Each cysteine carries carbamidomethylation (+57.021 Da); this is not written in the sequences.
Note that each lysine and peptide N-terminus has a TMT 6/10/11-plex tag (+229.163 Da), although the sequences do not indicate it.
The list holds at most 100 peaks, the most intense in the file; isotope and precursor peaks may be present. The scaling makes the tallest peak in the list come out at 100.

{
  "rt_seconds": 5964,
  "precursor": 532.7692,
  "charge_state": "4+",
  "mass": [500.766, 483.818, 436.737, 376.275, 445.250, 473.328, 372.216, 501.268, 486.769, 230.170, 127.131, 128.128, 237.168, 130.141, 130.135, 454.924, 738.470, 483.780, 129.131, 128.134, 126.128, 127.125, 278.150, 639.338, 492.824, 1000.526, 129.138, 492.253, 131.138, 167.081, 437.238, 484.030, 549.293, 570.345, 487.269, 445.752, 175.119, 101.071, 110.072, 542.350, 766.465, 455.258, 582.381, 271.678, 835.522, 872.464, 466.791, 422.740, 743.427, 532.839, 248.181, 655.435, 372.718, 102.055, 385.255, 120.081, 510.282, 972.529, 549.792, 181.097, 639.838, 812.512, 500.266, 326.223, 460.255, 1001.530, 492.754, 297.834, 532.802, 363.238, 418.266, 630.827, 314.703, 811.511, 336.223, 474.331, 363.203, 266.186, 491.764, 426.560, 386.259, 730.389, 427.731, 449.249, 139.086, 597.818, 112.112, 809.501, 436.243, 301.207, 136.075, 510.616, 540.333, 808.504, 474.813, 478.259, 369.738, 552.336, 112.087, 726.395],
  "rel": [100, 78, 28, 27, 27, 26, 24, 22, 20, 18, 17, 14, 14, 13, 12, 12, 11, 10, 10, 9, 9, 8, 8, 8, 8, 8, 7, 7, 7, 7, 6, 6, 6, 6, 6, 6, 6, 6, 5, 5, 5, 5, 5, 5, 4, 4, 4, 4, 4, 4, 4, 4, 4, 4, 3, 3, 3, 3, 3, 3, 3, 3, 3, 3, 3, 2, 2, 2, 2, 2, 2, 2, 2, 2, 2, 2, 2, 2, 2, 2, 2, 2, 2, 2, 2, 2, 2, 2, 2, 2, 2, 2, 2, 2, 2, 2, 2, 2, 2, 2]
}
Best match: RLEDEQPPT[Phospho]LS[Phospho]PK [secure, 99%]
Elemental formula: C81[13C]8H150N20[15N]2O33P2 | Error: +2.7 ppm | Share of listed intensity explained: 59% | Backbone bonds with an ion: 8 of 12 | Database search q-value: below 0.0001 | Source protein: Calcium-activated potassium channel subunit alpha-1 (Kcnma1, Q08460) | Taxon: Mus musculus | Observed mass: 2127.048 Da | Stretches of unproven order: R1-E3, T9-S11
Peak assignments: 500.766 b6^2, 436.737 b5^2, 376.275 y1, 473.328 y2, 372.216 b4^2, 501.268 b6^2 M+1, 230.170 whole tag, 127.131 tag reporter, 128.128 tag reporter, 237.168 y2^2, 130.141 tag reporter, 130.135 tag reporter, 129.131 tag reporter, 128.134 tag reporter, 126.128 tag reporter, 127.125 tag reporter, 639.338 b9-98^2, 1000.526 b6, 129.138 tag reporter, 492.253 b6-17^2, 131.138 tag reporter, 437.238 b5^2 M+1, 549.293 b7^2, 101.071 imm. Q, 542.350 y3-98, 271.678 y3-98^2, 872.464 b5, 743.427 b4, 655.435 y4-98, 372.718 b4^2 M+1, 102.055 imm. E, 972.529 a6, 549.792 b7^2 M+1, 639.838 b9-98^2 M+1, 1001.530 b6 M+1, 492.754 b6-17^2 M+1, 314.703 b3^2, 474.331 y2 M+1, 491.764 b6-18^2, 427.731 b5-18^2, 597.818 b8^2, 112.087 imm. R-17, 726.395 b4-17

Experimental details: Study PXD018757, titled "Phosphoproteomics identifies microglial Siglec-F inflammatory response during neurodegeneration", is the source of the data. Sample from Mus musculus. Sample details: method: TMT labelled, phosphopeptide enrichment, LC-MS/MS. Protein cleavage by trypsin. Fragmentation by HCD.